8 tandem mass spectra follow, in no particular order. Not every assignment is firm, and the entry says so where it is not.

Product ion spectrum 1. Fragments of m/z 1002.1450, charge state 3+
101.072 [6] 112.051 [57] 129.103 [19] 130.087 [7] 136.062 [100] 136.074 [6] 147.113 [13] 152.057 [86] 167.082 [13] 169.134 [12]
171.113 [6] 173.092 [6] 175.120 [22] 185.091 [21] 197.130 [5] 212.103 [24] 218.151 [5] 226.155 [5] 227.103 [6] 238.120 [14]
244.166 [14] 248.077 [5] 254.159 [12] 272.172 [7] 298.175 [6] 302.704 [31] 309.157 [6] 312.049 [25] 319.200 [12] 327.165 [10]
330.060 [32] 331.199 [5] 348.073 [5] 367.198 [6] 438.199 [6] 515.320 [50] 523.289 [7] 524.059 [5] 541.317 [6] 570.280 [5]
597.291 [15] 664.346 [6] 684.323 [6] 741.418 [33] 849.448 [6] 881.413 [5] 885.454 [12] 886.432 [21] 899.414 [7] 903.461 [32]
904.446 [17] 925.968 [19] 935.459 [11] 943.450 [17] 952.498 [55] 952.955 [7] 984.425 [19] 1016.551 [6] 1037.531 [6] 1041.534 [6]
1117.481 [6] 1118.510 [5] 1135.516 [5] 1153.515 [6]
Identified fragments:
* 101.072 = imm(Q)
* 129.103 = y_1-H2O
* 130.087 = y_1-NH3
* 147.113 = y_1
* 218.151 = y_2
* 298.175 = int. PVT
* 309.157 = int. PNP
* 319.200 = y_3
* 327.165 = int. PTQ
* 438.199 = int. PNPE
* 515.320 = y_5
* 597.291 = int. PPTTAE
* 741.418 = y_7
* 925.968 = y_18++
* 1135.516 = b_10-H2O
* 1153.515 = b_10
Likeliest peptide: KLST[Phospho]EPTQSTPPTTAESSQPNPEPVTAK picked at isotope +1
P(correct): 25%
Lower-ranked matches: KLS[Phospho]TEPTQSTPPTTAESSQPNPEPVTAK picked at isotope +1 (confidence 20%); KLSTEPTQST[Phospho]PPTTAESSQPNPEPVTAK picked at isotope +1 (confidence 15%); KLSTEPTQS[Phospho]TPPTTAESSQPNPEPVTAK picked at isotope +1 (confidence 15%)
The peaks do not settle the modification site.

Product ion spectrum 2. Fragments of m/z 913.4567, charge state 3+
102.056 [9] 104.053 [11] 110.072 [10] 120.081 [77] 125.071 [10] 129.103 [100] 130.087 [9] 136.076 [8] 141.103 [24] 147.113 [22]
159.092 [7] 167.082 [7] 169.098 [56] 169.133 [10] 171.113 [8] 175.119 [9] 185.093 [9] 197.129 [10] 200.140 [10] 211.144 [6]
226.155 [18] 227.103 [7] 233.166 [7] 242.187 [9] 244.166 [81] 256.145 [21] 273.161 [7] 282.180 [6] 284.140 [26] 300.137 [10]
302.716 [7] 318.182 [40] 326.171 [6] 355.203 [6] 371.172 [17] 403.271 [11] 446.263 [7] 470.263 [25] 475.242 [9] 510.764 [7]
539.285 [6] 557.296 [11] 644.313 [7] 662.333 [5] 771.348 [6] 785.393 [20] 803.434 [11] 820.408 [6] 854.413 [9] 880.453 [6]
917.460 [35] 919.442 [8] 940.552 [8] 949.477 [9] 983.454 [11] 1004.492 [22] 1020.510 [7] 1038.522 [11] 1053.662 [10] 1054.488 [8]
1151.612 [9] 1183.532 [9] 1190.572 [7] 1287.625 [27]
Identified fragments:
* 102.056 = imm(E)
* 104.053 = imm(M)
* 129.103 = y_1-H2O
* 130.087 = y_1-NH3
* 147.113 = y_1
* 159.092 = imm(W)
* 242.187 = b_2
* 282.180 = int. ALP
* 300.137 = int. PAM
* 371.172 = int. PWS
* 446.263 = y_4
* 475.242 = b_9-H2O++
* 510.764 = b_10-H2O++
* 644.313 = y_12++
* 662.333 = y_6
* 820.408 = y_8
* 880.453 = b_8
* 917.460 = y_9
* 940.552 = b_10-H3PO4
* 949.477 = b_9-H2O
* 1004.492 = y_10
* 1020.510 = b_10-H2O
* 1038.522 = b_10
* 1151.612 = b_11
* 1190.572 = y_11
* 1287.625 = y_12
Likeliest peptide: KLS[Phospho]ISSIASALPAMPWSPSATDEAVK picked at isotope +1
P(correct): 35%
Lower-ranked matches: KLSIS[Phospho]SIASALPAMPWSPSATDEAVK picked at isotope +1 (confidence 30%); KLSISS[Phospho]IASALPAMPWSPSATDEAVK picked at isotope +1 (confidence 25%)
The peaks do not settle the modification site.

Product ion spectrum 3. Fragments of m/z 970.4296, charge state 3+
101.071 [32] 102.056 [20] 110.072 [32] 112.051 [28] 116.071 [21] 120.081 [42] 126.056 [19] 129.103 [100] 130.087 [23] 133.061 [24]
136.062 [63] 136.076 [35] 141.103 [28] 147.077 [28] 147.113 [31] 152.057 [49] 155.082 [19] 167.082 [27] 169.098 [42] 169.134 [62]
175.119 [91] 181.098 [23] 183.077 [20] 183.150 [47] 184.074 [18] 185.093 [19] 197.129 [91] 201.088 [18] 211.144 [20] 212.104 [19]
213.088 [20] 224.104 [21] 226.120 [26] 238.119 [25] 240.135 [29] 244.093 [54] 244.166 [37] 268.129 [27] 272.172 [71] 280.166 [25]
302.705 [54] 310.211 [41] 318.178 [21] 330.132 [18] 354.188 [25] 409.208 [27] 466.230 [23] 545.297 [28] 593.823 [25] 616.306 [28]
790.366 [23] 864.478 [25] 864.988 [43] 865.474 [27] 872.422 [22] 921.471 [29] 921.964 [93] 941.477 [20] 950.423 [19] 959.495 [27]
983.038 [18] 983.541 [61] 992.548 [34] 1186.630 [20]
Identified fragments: none made
Likeliest peptide: none found

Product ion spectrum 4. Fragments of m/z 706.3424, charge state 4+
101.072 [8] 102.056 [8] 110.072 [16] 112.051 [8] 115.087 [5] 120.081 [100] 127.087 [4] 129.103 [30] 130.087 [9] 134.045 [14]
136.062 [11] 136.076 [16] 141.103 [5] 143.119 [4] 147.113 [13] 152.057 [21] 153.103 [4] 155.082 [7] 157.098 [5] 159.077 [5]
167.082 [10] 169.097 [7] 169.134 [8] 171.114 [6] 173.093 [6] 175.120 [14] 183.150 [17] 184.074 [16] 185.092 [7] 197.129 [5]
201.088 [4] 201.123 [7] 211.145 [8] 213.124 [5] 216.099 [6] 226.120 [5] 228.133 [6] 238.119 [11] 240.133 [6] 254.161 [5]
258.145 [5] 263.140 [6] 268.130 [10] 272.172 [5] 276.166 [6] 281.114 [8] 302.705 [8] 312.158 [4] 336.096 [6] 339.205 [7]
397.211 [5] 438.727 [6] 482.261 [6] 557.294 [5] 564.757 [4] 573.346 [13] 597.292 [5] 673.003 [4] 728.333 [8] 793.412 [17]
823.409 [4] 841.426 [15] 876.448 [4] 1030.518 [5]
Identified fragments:
* 101.072 = imm(Q)
* 102.056 = imm(E)
* 110.072 = imm(H)
* 120.081 = imm(F)
* 129.103 = y_1-H2O
* 130.087 = y_1-NH3
* 143.119 = a_2
* 147.113 = y_1
* 153.103 = b_2-H2O
* 171.114 = b_2
* 312.158 = int. PVD
* 336.096 = int. PGT[Phospho]
* 339.205 = int. PIQ
* 397.211 = y_7++
* 438.727 = y_8-H3PO4++
* 482.261 = y_4
* 564.757 = y_10++
* 597.292 = y_5
* 728.333 = b_7
* 793.412 = y_7
* 823.409 = b_8-H2O
* 841.426 = b_8
* 876.448 = y_8-H3PO4
* 1030.518 = y_10-H3PO4
Likeliest peptide: LGHSEFGLPIQSAAPSTPGT[Phospho]PVDSTFK picked at isotope +1
P(correct): 85%

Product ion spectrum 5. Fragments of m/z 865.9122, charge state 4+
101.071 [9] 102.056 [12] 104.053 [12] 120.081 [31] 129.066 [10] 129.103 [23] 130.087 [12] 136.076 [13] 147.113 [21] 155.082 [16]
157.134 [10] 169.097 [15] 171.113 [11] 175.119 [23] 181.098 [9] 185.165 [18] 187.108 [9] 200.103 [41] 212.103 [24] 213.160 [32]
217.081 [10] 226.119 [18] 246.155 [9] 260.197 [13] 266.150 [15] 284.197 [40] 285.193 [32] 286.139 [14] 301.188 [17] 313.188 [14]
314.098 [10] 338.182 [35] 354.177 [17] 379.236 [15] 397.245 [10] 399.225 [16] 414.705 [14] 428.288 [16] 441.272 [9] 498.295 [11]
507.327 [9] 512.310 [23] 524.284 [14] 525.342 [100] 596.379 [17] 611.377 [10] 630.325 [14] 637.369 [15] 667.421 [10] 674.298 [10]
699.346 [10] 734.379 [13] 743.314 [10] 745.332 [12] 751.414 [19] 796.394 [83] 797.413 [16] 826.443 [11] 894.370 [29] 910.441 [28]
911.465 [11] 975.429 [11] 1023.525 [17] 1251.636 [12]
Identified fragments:
* 101.071 = a_2
* 102.056 = imm(E)
* 120.081 = imm(F)
* 129.066 = b_2
* 129.103 = y_1-H2O
* 130.087 = y_1-NH3
* 147.113 = y_1
* 200.103 = b_3
* 260.197 = y_2
* 266.150 = int. APP
* 284.197 = int. GLI
* 285.193 = a_4
* 313.188 = b_4
* 354.177 = int. PQQ
* 379.236 = int. PPAI
* 428.288 = y_4
* 524.284 = int. PQQGL
* 525.342 = y_5
* 596.379 = y_6
* 637.369 = int. PQQGLI
* 667.421 = y_7
Likeliest peptide: AGAIPQQGLINPTATDFEDVDVS[Phospho]EDEAAPPAIK picked at isotope +1
P(correct): 50%
Lower-ranked matches: AGAIPQQGLINPT[Phospho]ATDFEDVDVSEDEAAPPAIK picked at isotope +1 (confidence 20%); AGAIPQQGLINPTAT[Phospho]DFEDVDVSEDEAAPPAIK picked at isotope +1 (confidence 15%)
The peaks do not settle the modification site.

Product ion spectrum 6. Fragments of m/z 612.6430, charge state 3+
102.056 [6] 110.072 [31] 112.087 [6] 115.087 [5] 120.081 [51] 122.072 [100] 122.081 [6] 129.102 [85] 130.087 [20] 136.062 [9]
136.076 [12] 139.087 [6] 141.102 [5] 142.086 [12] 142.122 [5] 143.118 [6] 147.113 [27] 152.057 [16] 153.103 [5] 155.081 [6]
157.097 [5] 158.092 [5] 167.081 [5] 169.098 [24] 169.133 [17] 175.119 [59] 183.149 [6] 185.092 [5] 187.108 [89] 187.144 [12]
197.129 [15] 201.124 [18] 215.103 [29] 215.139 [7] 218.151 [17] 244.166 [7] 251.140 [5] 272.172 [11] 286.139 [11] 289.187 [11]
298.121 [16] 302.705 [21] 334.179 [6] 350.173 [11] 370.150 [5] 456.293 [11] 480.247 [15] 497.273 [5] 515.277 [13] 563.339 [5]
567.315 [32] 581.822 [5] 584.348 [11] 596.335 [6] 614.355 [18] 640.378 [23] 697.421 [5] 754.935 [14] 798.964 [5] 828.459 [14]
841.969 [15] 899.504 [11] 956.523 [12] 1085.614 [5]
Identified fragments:
* 102.056 = a_1
* 112.087 = imm(R-NH3)
* 158.092 = y_1-NH3
* 175.119 = y_1
* 215.139 = a_2
* 272.172 = y_2
* 456.293 = y_4
Likeliest peptide: ELERQVEQLS[Phospho]SLAPR picked at isotope +1
P(correct): 15%
Lower-ranked matches: SLGGGGAGAAVNRGAGS[Phospho]RIK (confidence 5%); ELERQVEQLSS[Phospho]LAPR picked at isotope +1 (confidence 5%)

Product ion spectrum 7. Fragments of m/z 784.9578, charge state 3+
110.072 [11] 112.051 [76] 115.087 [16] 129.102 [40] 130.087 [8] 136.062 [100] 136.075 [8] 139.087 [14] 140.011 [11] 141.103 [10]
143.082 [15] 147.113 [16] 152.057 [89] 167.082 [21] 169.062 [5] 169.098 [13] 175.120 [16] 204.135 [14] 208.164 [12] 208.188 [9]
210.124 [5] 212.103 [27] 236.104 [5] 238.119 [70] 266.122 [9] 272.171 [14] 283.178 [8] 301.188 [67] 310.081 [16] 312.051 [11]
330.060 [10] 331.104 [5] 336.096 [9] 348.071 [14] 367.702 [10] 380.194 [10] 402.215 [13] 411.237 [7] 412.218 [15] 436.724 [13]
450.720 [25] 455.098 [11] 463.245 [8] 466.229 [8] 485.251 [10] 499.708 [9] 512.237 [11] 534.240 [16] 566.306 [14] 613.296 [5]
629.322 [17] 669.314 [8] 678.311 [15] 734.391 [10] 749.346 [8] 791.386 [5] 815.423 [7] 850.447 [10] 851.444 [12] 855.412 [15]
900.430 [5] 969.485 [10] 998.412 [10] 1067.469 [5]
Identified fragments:
* 110.072 = imm(H)
* 115.087 = a_2
* 129.102 = y_1-H2O
* 130.087 = y_1-NH3
* 143.082 = b_2
* 147.113 = y_1
* 204.135 = y_2
* 212.103 = b_3-H3PO4
* 283.178 = y_3-H2O
* 301.188 = y_3
* 310.081 = b_3
* 336.096 = int. AS[Phospho]P
* 367.702 = y_7++
* 380.194 = b_5-H3PO4
* 402.215 = y_8-H3PO4++
* 411.237 = y_4-H2O
* 412.218 = y_4-NH3
* 534.240 = y_10-H3PO4++
* 566.306 = y_5
* 734.391 = y_7
* 1067.469 = y_10-H3PO4
Likeliest peptide: AAS[Phospho]PALSDVDT[Phospho]PS[Phospho]S[Phospho]PAHQPGK
P(correct): 60%
Lower-ranked matches: AAS[Phospho]PALS[Phospho]DVDTPS[Phospho]S[Phospho]PAHQPGK (confidence 30%)
The peaks do not settle the modification site.

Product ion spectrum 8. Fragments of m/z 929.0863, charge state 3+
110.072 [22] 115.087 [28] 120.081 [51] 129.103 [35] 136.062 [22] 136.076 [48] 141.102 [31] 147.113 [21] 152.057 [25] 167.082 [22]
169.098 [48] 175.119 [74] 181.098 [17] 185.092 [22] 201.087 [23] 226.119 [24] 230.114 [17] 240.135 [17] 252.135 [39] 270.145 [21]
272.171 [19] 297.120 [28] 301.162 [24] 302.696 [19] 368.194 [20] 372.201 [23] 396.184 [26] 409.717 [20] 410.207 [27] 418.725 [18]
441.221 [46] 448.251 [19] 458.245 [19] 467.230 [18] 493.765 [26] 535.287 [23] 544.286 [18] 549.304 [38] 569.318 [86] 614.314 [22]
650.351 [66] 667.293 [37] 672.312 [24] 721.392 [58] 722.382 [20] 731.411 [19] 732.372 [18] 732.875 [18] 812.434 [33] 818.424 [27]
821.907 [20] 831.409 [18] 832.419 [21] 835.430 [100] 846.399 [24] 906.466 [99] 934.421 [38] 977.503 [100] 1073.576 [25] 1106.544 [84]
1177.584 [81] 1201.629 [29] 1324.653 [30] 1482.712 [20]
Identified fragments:
* 120.081 = imm(F)
* 141.102 = int. PA-CO
* 167.082 = int. PS-H2O
* 169.098 = int. PA
* 175.119 = y_1
* 185.092 = int. PS
* 201.087 = int. AE
* 230.114 = int. ATG
* 252.135 = int. PAT-H2O
* 270.145 = int. PAT
* 301.162 = b_3
* 372.201 = b_4
* 441.221 = b_5-H3PO4
* 448.251 = y_4
* 549.304 = y_5
* 569.318 = b_6-H3PO4
* 650.351 = y_6
* 667.293 = b_6
* 721.392 = y_7
* 835.430 = y_8
* 906.466 = y_9
* 934.421 = b_9-H3PO4
* 977.503 = y_10
* 1106.544 = y_11
* 1177.584 = y_12
* 1324.653 = y_13
* 1482.712 = y_15
Likeliest peptide: SGRAS[Phospho]KPST[Phospho]PATGTFAEAANATTTTAR picked at isotope +2
P(correct): 65%
Lower-ranked matches: SGRAS[Phospho]KPS[Phospho]TPATGTFAEAANATTTTAR picked at isotope +2 (confidence 20%); S[Phospho]GRASKPST[Phospho]PATGTFAEAANATTTTAR picked at isotope +2 (confidence 5%)
The peaks do not settle the modification site.

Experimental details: The sample under study is from Neurospora crassa. The proteins were cleaved with trypsin. Mass spectrometer used: Q Exactive.